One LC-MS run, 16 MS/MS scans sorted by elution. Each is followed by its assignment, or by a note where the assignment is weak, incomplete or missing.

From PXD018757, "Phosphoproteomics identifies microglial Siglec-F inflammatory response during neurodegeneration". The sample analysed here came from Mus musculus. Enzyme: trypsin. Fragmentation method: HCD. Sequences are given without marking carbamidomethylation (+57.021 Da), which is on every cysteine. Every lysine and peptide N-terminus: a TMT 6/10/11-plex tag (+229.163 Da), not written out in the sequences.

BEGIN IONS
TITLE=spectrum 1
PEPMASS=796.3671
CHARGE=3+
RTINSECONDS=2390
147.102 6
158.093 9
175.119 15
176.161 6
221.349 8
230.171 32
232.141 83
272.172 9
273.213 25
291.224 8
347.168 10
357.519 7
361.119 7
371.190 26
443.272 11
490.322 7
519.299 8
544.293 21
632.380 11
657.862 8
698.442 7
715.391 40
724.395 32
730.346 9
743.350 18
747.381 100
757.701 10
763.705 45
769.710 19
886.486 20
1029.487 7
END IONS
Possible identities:
#1 TSTLPRNSGAGASGGS[Phospho]GSGEN[Deamidated]GR 0.85
#2 another sequence or form 0.15
Calculated monoisotopic mass: 2386.0713 Da
Explained intensity: 43%
Backbone bonds with an ion: 7 of 22
From protein: Glutamate receptor 1 (Gria1, P23818)
Taxon: Mus musculus
Observed mass: 2386.079 Da
Residues whose order the peaks leave open: T1-T3, P5-R6, N7-S13, G14-E20
Peak identities: y1-NH3 158.093, y1 175.119, tag ion 230.171, y2 232.141, y3 347.168, b6^2+ 443.272, b3 519.299, b4 632.380, b13^2+ 715.391, prec-H3PO4^3+ 763.705, b21-H3PO4^2+ 1029.487

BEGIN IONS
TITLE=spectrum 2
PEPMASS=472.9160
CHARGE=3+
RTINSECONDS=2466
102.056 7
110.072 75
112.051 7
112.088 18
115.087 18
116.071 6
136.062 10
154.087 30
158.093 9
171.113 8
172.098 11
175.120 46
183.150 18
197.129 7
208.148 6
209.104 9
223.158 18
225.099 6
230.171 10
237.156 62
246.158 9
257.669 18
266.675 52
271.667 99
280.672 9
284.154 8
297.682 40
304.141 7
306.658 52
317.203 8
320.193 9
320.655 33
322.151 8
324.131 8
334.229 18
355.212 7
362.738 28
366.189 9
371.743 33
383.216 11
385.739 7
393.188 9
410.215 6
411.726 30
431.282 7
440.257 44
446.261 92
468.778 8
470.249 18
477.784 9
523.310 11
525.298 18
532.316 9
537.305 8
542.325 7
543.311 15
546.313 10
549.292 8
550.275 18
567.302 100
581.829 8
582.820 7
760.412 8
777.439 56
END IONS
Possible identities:
#1 SRS[Phospho]PLPSHAR 0.99
Calculated monoisotopic mass: 1415.7238 Da
Explained intensity: 53%
Backbone bonds with an ion: 8 of 9
From protein: Isoform 4 of Myelin basic protein (Mbp, P04370-4)
Taxon: Mus musculus
Observed mass: 1415.726 Da
Residues whose order the peaks leave open: P4-L5
Peak identities: immonium H 110.072, immonium R-NH3 112.088, y1-NH3 158.093, y1 175.120, internal HA 209.104, internal SH 225.099, tag ion 230.171, b2^2+ 237.156, y2 246.158, b3-H3PO4^2+ 271.667, y5^2+ 284.154, internal PSH-H2O 304.141, b1 317.203, b4-H3PO4^2+ 320.193, b3^2+ 320.655, internal PSH 322.151, y3-NH3 366.189, y3 383.216, internal PSHA 393.188, prec-H3PO4^3+ 440.257, b7-H3PO4^2+ 468.778, y4 470.249, b8-H3PO4^2+ 537.305, b3-H3PO4 542.325, y5-H2O 549.292, y5-NH3 550.275, y5 567.302, y7-NH3 760.412, y7 777.439

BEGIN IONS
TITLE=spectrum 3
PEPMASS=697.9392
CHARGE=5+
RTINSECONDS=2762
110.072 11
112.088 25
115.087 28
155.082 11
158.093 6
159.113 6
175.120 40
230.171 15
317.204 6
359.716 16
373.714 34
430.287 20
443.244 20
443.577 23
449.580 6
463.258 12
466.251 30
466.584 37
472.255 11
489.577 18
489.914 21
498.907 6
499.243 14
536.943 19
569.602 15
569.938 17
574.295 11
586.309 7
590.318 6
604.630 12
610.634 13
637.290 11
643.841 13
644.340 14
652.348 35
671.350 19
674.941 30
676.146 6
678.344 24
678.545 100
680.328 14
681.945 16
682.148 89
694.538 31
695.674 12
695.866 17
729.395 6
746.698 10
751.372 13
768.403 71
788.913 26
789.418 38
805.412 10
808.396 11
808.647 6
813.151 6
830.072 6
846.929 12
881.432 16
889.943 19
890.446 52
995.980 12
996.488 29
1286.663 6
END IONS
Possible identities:
#1 SLCRPGPSSRS[Phospho]PDSDSVSPGPQRPPPSSQR as its M+1 isotope 0.90
Calculated monoisotopic mass: 3483.6517 Da
Explained intensity: 50%
Backbone bonds with an ion: 15 of 29
From protein: Zinc finger RNA binding protein 2 (Zfr2, E9Q5M4)
Taxon: Mus musculus
Observed mass: 3484.660 Da (M+1 peak)
Residues whose order the peaks leave open: P5-S9, P12-D13, S14-D15, S16-V17, P19-R23, P26-Q29
Peak identities: immonium R-NH3 112.088, y1-NH3 158.093, y1 175.120, tag ion 230.171, b1 317.204, b4^2+ 373.714, b2 430.287, b10^3+ 443.244, b10^3+ isotope 443.577, b11^3+ 498.907, b11^3+ isotope 499.243, b13^3+ 569.602, b13^3+ isotope 569.938, y5 574.295, b9^2+ 586.309, b3 590.318, y12-NH3^2+ 643.841, y12-NH3^2+ isotope 644.340, y12^2+ 652.348, y6 671.350, y13^2+ 695.866, b4-NH3 729.395, y7-NH3 751.372, y7 768.403, y15^2+ 788.913, y15^2+ isotope 789.418, y17-NH3^2+ 881.432, y17^2+ 889.943, y17^2+ isotope 890.446, y19^2+ 995.980, y19^2+ isotope 996.488, y12-NH3 1286.663

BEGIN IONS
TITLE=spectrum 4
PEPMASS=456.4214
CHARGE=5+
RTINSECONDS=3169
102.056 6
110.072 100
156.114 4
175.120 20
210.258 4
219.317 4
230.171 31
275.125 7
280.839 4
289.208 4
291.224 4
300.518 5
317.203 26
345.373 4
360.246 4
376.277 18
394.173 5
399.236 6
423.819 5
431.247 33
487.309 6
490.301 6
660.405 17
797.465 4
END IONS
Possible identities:
#1 SNIDS[Phospho]NEHHHHGITTIR as its M+1 isotope 0.80
#2 SNIDS[Phospho]N[Deamidated]EHHHHGITTIR 0.10
From protein: Phospholipid phosphatase-related protein type 4 (Plppr4, Q7TME0)
Taxon: Mus musculus
Observed mass: 2277.071 Da (M+1 peak)
Peak identities, taking the likeliest candidate: immonium E 102.056, immonium H 110.072, y1 175.120, tag ion 230.171, internal HH 275.125, a1 289.208, b1 317.203, y7^2+ 399.236, b2 431.247, y4 490.301, y6 660.405, y7 797.465

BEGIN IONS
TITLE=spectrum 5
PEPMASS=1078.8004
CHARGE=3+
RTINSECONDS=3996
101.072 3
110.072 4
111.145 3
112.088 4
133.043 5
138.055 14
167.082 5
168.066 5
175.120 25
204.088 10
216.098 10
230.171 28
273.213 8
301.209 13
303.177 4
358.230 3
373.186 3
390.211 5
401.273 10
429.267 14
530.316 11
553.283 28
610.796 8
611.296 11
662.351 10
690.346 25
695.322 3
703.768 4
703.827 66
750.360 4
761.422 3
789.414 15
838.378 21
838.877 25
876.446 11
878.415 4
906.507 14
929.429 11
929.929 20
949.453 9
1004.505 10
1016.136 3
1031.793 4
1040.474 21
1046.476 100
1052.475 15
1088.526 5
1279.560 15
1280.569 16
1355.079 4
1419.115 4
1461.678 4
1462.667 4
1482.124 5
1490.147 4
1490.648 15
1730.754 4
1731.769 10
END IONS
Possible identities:
#1 AGATCVSQCDLS[Phospho]PGN[Deamidated]GEDRAGATCVSQR 0.90
Calculated monoisotopic mass: 3233.3740 Da
Explained intensity: 66%
Backbone bonds with an ion: 19 of 27
From protein: Cytoplasmic tRNA 2-thiolation protein 1 (Ctu1, Q99J10)
Taxon: Mus musculus
Observed mass: 3233.379 Da
Residues whose order the peaks leave open: C9-D10, L11-S12, P13-N15, G16-E17, G21-A22, T23-V25
Peak identities: immonium Q 101.072, immonium R-NH3 112.088, immonium C(cam) 133.043, y1 175.120, internal SQ 216.098, tag ion 230.171, a1 273.213, b1 301.209, y2 303.177, b2 358.230, y3-NH3 373.186, y3 390.211, a3 401.273, b3 429.267, b4 530.316, y10^2+ 553.283, y11^2+ 610.796, y11^2+ isotope 611.296, a5 662.351, b5 690.346, y13-NH3^2+ 695.322, y13^2+ 703.827, y6 750.360, a6 761.422, b6 789.414, y16^2+ 838.378, y16^2+ isotope 838.877, b7 876.446, y8 878.415, y18-H3PO4^2+ 929.429, y18-H3PO4^2+ isotope 929.929, y9 949.453, b8 1004.505, y10-NH3 1088.526, b10 1279.560, b10 isotope 1280.569, b12-H3PO4 1461.678, b15-H3PO4 1730.754

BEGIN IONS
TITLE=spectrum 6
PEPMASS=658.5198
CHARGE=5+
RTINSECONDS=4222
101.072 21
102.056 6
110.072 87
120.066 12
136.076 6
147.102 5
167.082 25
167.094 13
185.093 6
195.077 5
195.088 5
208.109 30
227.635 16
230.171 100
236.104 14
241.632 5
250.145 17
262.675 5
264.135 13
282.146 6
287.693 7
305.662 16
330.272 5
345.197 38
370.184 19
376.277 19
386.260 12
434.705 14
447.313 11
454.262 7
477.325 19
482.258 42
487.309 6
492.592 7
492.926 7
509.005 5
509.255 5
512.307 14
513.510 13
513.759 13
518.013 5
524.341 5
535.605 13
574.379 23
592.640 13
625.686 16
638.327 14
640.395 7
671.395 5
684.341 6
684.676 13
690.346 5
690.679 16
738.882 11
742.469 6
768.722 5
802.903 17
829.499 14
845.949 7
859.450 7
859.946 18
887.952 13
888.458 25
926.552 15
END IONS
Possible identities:
#1 DHQEESYKEIGHSS[Phospho]PPSVS[Phospho]PKT as its M+2 isotope 0.70
#2 DHQEESYKEIGHS[Phospho]SPPSVS[Phospho]PKT as its M+2 isotope 0.20
From protein: Lysosomal cholesterol signaling protein (Gpr155, A2AWR3)
Taxon: Mus musculus
Observed mass: 3287.563 Da (M+2 peak)
Peak identities, taking the likeliest candidate: immonium Q 101.072, y1-H2O 102.056, immonium H 110.072, y1 120.066, immonium Y 136.076, internal PS-H2O 167.082, internal GH-CO 167.094, internal PS 185.093, internal GH 195.088, tag ion 230.171, b2^2+ 241.632, internal PPS-H2O 264.135, internal PPS 282.146, y3^2+ 287.693, b3^2+ 305.662, b1 345.197, b4^2+ 370.184, b5^2+ 434.705, a2 454.262, y2 477.325, b2 482.258, internal KE 487.309, b8^3+ 492.592, b8^3+ isotope 492.926, y8-H3PO4^2+ 512.307, b9^3+ 535.605, y3 574.379, y5-H3PO4 742.469, b9^2+ 802.903, y6-H3PO4 829.499, b10^2+ 859.450, b10^2+ isotope 859.946, b11^2+ 887.952, b11^2+ isotope 888.458, y7-H3PO4 926.552

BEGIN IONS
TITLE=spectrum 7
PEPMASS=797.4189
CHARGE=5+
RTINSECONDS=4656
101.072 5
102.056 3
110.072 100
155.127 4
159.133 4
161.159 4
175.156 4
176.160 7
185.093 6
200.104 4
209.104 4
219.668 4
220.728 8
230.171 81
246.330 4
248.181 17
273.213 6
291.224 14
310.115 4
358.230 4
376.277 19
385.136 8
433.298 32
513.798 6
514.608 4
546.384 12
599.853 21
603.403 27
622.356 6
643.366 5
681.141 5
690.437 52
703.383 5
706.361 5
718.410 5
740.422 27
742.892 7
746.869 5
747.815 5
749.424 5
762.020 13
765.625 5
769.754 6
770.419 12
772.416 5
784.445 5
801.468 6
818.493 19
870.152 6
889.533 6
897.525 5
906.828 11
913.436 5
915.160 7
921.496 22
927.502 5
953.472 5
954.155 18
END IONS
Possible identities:
#1 QSQAQS[Phospho]KPTT[Phospho]PEKAELPNGDHAQSGLGK as its M+2 isotope 0.55
#2 QSQAQS[Phospho]KPT[Phospho]TPEKAELPNGDHAQSGLGK as its M+2 isotope 0.15
#3 QS[Phospho]QAQSKPTT[Phospho]PEKAELPNGDHAQSGLGK as its M+2 isotope 0.05
#4 QSQAQSKPT[Phospho]T[Phospho]PEKAELPNGDHAQSGLGK as its M+2 isotope 0.05
#5 another sequence or form 0.20
Observed mass: 3982.058 Da (M+2 peak)
Peak identities, taking the likeliest candidate: immonium Q 101.072, immonium E 102.056, immonium H 110.072, internal QA 200.104, internal HA 209.104, tag ion 230.171, internal GDH 310.115, b1 358.230, y1 376.277, y2 433.298, y8^2+ 513.798, y3 546.384, b7-H3PO4^2+ 599.853, y4 603.403, y5 690.437, b5 772.416, internal PEKAE 784.445, y6-NH3 801.468, y6 818.493, y7 889.533, internal PEKAEL 897.525

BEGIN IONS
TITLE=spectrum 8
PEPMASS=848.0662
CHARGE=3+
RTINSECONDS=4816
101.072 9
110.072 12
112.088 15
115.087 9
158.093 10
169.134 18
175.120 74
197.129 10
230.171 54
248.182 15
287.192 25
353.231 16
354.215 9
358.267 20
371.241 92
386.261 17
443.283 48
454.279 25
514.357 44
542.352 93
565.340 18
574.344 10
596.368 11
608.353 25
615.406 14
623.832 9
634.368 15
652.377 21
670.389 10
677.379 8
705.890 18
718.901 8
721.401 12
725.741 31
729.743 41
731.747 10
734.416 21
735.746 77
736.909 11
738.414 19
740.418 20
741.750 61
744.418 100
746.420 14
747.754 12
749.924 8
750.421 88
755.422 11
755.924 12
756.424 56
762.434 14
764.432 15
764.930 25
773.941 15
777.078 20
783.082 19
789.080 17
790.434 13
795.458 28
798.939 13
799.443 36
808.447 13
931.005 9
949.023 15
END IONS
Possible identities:
#1 GVGVPSS[Phospho]PVRAPPDS[Phospho]PTT[Phospho]PVR 0.50
#2 GVGVPS[Phospho]SPVRAPPDS[Phospho]PTT[Phospho]PVR 0.30
#3 another sequence or form 0.20
Observed mass: 2541.177 Da
Peak identities, taking the likeliest candidate: immonium R-NH3 112.088, y1-NH3 158.093, y1 175.120, tag ion 230.171, b1 287.192, y3-H2O 353.231, y3-NH3 354.215, a2 358.267, y3 371.241, b2 386.261, b3 443.283, y4-H3PO4 454.279, a4 514.357, b4 542.352, b10-H3PO4^2+ 574.344, y6-H3PO4 652.377, b14-H3PO4^2+ 764.432, b14-H3PO4^2+ isotope 764.930, b7-H3PO4 795.458

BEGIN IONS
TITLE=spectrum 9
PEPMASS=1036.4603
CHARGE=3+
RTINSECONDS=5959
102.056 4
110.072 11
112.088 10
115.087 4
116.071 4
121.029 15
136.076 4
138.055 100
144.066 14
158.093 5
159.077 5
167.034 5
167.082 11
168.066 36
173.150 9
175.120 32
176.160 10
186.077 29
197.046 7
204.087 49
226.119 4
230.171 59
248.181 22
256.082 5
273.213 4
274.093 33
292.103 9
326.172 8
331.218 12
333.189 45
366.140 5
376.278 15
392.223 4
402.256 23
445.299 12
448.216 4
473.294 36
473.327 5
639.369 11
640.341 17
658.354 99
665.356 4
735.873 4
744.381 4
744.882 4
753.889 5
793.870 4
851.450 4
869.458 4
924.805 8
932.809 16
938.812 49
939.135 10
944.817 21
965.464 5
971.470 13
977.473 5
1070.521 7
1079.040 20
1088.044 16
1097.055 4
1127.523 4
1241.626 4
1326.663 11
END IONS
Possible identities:
#1 TAAPS[Phospho]PDRRDS[Phospho]AS[Phospho]PGAASGLDPLDSAR 0.35
#2 TAAPSPDRRDS[Phospho]AS[Phospho]PGAAS[Phospho]GLDPLDSAR 0.15
#3 TAAPS[Phospho]PDRRDSAS[Phospho]PGAAS[Phospho]GLDPLDSAR 0.10
#4 TAAPS[Phospho]PDRRDS[Phospho]ASPGAAS[Phospho]GLDPLDSAR 0.05
#5 another sequence or form 0.35
Observed mass: 3106.359 Da
Peak identities, taking the likeliest candidate: immonium R-NH3 112.088, y1-NH3 158.093, y1 175.120, internal PGA 226.119, tag ion 230.171, internal LDP 326.172, b1 331.218, y3 333.189, b2 402.256, a3 445.299, y4 448.216, b3 473.294, b5-H3PO4 639.369, y6-H2O 640.341, y6 658.354, b7-H3PO4 851.450, y14 1326.663

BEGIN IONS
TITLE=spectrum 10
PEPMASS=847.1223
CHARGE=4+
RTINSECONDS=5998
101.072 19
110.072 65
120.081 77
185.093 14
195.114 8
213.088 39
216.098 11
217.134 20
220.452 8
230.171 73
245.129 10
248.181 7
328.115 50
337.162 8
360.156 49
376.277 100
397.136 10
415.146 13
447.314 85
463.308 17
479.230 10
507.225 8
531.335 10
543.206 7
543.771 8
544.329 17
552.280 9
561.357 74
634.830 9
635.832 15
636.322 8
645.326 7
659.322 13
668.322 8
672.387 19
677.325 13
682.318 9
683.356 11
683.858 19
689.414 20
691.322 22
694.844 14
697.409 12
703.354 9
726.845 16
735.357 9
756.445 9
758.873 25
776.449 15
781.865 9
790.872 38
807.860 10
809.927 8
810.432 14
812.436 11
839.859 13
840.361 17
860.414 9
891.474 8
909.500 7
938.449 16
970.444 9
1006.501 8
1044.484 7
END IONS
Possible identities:
#1 M[Oxidation]GQAGS[Phospho]TIS[Phospho]N[Deamidated]SHAQPFDFPDDSQNAK 0.40
#2 M[Oxidation]GQ[Deamidated]AGS[Phospho]TIS[Phospho]NSHAQPFDFPDDSQNAK 0.10
#3 M[Oxidation]GQAGS[Phospho]TIS[Phospho]NSHAQ[Deamidated]PFDFPDDSQNAK 0.10
#4 M[Oxidation]GQAGS[Phospho]TIS[Phospho]NSHAQPFDFPDDSQNAK as its M+1 isotope 0.10
#5 another sequence or form 0.30
Observed mass: 3384.460 Da
Peak identities, taking the likeliest candidate: immonium Q 101.072, immonium H 110.072, immonium F 120.081, internal PD-CO 185.093, internal PD 213.088, internal SQ 216.098, internal PF-CO 217.134, tag ion 230.171, internal PF 245.129, internal PDD 328.115, internal HAQ 337.162, internal PFD 360.156, y1 376.277, internal PDDS 415.146, y2 447.314, internal PFDF 507.225, internal PDDSQ 543.206, y8-NH3^2+ 543.771, y3-NH3 544.329, y8^2+ 552.280, y3 561.357, y4-NH3 672.387, y4 689.414, y5 776.449, b14-H3PO4^2+ 839.859, b14-H3PO4^2+ isotope 840.361, b7-H3PO4 860.414, y6 891.474, y7 1006.501

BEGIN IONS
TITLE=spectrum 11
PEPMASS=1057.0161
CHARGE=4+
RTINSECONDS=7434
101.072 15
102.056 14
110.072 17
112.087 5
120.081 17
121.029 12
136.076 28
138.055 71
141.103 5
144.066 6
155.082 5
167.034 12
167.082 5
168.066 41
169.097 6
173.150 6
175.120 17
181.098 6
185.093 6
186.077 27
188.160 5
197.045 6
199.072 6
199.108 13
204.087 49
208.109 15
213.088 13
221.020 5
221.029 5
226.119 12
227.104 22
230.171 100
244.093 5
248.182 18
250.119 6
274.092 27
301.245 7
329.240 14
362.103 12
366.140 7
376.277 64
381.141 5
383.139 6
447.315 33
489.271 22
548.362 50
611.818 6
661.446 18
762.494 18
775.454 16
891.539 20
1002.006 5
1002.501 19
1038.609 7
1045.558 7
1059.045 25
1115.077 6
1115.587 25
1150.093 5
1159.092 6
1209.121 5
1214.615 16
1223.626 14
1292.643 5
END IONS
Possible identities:
#1 VCPQTDAEN[Deamidated]ATDNKLIS[Phospho]ESSPM[Oxidation]NEFETLTAK 0.35
#2 VCPQTDAENATDN[Deamidated]KLIS[Phospho]ESSPM[Oxidation]NEFETLTAK 0.20
#3 VCPQTDAENATDNKLISESS[Phospho]PM[Oxidation]NEFETLTAK as its M+1 isotope 0.20
#4 another sequence or form 0.25
Observed mass: 4224.035 Da
Peak identities, taking the likeliest candidate: immonium Q 101.072, immonium E 102.056, immonium F 120.081, tag ion 230.171, a1 301.245, b1 329.240, y1 376.277, y2 447.315, b2 489.271, y3 548.362, y4 661.446, y5 762.494, y6 891.539, b14^2+ 1002.501, y7 1038.609, b15^2+ 1059.045, b16^2+ 1115.587, b17-H3PO4^2+ 1150.093, b18-H3PO4^2+ 1214.615

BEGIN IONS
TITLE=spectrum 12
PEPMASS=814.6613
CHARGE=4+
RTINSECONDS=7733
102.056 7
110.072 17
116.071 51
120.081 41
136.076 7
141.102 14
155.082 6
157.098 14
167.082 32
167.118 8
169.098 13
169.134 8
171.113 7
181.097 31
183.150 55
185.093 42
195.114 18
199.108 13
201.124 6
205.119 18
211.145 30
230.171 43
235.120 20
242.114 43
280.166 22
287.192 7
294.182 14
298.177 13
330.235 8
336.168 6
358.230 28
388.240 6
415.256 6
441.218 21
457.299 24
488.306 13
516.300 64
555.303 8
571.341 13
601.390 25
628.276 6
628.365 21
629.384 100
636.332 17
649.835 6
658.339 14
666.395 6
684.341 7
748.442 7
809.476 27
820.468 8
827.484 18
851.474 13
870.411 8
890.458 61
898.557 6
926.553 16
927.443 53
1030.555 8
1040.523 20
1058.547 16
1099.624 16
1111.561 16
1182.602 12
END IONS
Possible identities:
#1 GAVNGFDPAPPPPGLGSSRPS[Phospho]SAPGM[Oxidation]LPLSV as its M+1 isotope 0.25
#2 GAVNGFDPAPPPPGLGSSRPSS[Phospho]APGM[Oxidation]LPLSV as its M+1 isotope 0.25
#3 GAVNGFDPAPPPPGLGSS[Phospho]RPSSAPGM[Oxidation]LPLSV as its M+1 isotope 0.20
#4 GAVNGFDPAPPPPGLGS[Phospho]SRPSSAPGM[Oxidation]LPLSV as its M+1 isotope 0.20
From protein: Nuclear distribution protein nudE-like 1 (Ndel1, Q9ERR1)
Taxon: Mus musculus
Observed mass: 3254.616 Da (M+1 peak)
Peak identities, taking the likeliest candidate: immonium F 120.081, y2 205.119, tag ion 230.171, internal PLS-H2O 280.166, b1 287.192, internal PLS 298.177, a2 330.235, b2 358.230, y4 415.256, b3 457.299, b4 571.341, b5 628.365, b7 890.458, a9 1030.555, b9 1058.547

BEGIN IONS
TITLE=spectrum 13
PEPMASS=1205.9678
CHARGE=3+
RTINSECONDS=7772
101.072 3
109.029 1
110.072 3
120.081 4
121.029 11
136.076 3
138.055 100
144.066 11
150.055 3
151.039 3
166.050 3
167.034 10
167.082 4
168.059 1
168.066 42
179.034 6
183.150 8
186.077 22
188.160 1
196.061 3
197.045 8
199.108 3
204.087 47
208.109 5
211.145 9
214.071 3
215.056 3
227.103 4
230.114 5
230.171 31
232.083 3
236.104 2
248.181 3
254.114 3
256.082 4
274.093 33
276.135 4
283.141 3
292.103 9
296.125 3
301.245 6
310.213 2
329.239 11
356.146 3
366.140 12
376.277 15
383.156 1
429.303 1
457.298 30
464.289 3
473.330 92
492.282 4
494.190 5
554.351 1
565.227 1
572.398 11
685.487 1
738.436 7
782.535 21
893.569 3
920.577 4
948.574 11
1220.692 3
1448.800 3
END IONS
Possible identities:
#1 VQPPSPLPSSIDSNSS[Phospho]PEEATQFQPIVPK as its M+1 isotope 0.35
#2 VQPPSPLPS[Phospho]SIDSNSSPEEATQFQPIVPK as its M+1 isotope 0.15
#3 VQPPSPLPSSIDSNSSPEEAT[Phospho]QFQPIVPK as its M+1 isotope 0.15
#4 VQPPSPLPSS[Phospho]IDSNSSPEEATQFQPIVPK as its M+1 isotope 0.10
#5 another sequence or form 0.25
Observed mass: 3614.882 Da (M+1 peak)
Peak identities, taking the likeliest candidate: immonium Q 101.072, immonium F 120.081, tag ion 230.171, a1 301.245, internal PIV 310.213, b1 329.239, internal PEE 356.146, y1 376.277, a2 429.303, b2 457.298, y2 473.330, internal PPSPL 492.282, b3 554.351, y3 572.398, y4 685.487, b5 738.436, y5 782.535, y6-NH3 893.569, a7 920.577, b7 948.574

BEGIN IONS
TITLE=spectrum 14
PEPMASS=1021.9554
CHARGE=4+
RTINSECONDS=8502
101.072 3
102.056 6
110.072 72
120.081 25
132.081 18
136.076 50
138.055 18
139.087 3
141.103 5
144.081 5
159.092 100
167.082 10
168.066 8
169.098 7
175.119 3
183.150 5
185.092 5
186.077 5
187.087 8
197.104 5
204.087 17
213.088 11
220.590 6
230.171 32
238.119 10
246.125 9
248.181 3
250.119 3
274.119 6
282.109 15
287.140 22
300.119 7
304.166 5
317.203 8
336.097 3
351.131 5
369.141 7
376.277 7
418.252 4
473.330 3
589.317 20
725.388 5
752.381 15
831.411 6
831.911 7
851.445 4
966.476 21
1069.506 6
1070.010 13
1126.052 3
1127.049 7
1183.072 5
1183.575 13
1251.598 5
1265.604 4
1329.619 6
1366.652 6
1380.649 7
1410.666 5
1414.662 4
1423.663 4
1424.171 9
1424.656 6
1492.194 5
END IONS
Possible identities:
#1 STGNYVDFYSAARPYSELNYETSHYPAS[Phospho]PDSWV as its M+2 isotope 0.50
#2 STGNYVDFYSAARPYSELNYETS[Phospho]HYPASPDSWV as its M+2 isotope 0.10
#3 STGNYVDFYSAARPYSELNYETSHY[Phospho]PASPDSWV as its M+2 isotope 0.10
#4 STGNYVDFYSAARPYSELNY[Phospho]ETSHYPASPDSWV as its M+2 isotope 0.05
#5 another sequence or form 0.25
Observed mass: 4083.792 Da (M+2 peak)
Peak identities, taking the likeliest candidate: immonium E 102.056, immonium H 110.072, immonium F 120.081, immonium Y 136.076, internal PA-CO 141.103, immonium W 159.092, internal PA 169.098, internal PD-CO 185.092, internal PD 213.088, tag ion 230.171, internal SW-CO 246.125, internal SW 274.119, internal PDS-H2O 282.109, internal PDS 300.119, y2 304.166, b1 317.203, internal PAS[Phospho] 336.097, b2 418.252, b4 589.317, b5 752.381, b13^2+ 831.411, b13^2+ isotope 831.911, b6 851.445, b7 966.476, b17^2+ 1069.506, b17^2+ isotope 1070.010, b18^2+ 1126.052, b19^2+ 1183.072, b19^2+ isotope 1183.575, b23-NH3^2+ 1414.662

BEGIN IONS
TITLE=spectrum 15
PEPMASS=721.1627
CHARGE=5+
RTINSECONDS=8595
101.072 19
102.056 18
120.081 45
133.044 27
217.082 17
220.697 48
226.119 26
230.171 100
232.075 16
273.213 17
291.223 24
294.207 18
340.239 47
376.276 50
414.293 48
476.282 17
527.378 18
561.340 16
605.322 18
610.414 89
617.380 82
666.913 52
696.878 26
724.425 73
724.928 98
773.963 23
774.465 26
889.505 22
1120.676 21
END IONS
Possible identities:
#1 ALLT[Phospho]PQDEECADGDTEVDVIAEQLKFR as its M+1 isotope 0.85
#2 another sequence or form 0.15
Calculated monoisotopic mass: 3599.7472 Da
Explained intensity: 74%
Backbone bonds with an ion: 7 of 26
From protein: DmX-like protein 2 (Dmxl2, Q8BPN8)
Taxon: Mus musculus
Observed mass: 3600.777 Da (M+1 peak)
Residues whose order the peaks leave open: A1-L2, T4-E16, A21-R27
Peak identities: immonium Q 101.072, immonium E 102.056, immonium F 120.081, immonium C(cam) 133.044, internal DT 217.082, internal PQ 226.119, tag ion 230.171, internal CA 232.075, a1 273.213, b2 414.293, b3 527.378, b4-H3PO4 610.414, y8^2+ 617.380, y9^2+ 666.913, y10^2+ 724.425, y10^2+ isotope 724.928, y11^2+ 773.963, y11^2+ isotope 774.465, y7 1120.676

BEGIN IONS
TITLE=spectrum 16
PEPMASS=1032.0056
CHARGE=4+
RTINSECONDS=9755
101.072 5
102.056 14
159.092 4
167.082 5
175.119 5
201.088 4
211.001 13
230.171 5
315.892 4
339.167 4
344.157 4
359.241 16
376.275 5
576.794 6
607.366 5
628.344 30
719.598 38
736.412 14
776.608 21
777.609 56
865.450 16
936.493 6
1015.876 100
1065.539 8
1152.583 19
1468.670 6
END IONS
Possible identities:
#1 TLYEEAEEASDISQQVANLAIS[Phospho]PTTPGPSWPGDALR as its M+2 isotope 0.35
#2 TLYEEAEEASDISQQVANLAISPTT[Phospho]PGPSWPGDALR as its M+2 isotope 0.30
#3 TLYEEAEEAS[Phospho]DISQQVANLAISPTTPGPSWPGDALR as its M+2 isotope 0.10
#4 TLYEEAEEASDIS[Phospho]QQVANLAISPTTPGPSWPGDALR as its M+2 isotope 0.05
#5 another sequence or form 0.20
Observed mass: 4123.993 Da (M+2 peak)
Peak identities, taking the likeliest candidate: immonium Q 101.072, immonium E 102.056, immonium W 159.092, y1 175.119, tag ion 230.171, internal PGPS 339.167, internal SQQ 344.157, y3 359.241, y11^2+ 576.794, b3 607.366, y6 628.344, b4 736.412, b5 865.450, b6 936.493, b7 1065.539, y11 1152.583